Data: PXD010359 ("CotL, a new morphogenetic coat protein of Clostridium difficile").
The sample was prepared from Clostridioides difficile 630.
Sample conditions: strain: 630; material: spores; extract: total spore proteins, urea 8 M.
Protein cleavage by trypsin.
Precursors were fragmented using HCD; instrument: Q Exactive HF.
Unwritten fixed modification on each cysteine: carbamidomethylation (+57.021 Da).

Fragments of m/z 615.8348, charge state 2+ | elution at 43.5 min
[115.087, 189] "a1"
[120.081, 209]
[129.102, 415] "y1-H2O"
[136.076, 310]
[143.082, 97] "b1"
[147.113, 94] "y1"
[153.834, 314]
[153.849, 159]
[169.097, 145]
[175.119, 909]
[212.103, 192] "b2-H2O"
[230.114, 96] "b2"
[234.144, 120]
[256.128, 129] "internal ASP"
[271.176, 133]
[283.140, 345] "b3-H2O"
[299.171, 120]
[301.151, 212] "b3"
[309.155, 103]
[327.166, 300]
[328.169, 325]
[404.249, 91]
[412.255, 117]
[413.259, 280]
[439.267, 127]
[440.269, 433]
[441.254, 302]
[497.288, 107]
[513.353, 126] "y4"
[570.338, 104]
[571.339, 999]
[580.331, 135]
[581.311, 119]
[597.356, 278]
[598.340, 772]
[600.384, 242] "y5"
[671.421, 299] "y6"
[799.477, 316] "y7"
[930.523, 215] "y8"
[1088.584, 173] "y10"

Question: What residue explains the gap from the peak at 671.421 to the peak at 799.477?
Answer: The gap comes to 128.056. The residue that fits is glutamine (Q), residue mass 128.059.

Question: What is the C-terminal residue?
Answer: Residue: lysine (K).

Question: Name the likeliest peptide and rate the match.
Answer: [+43.0058]-VSAMQASPIRK
Reliability: 85%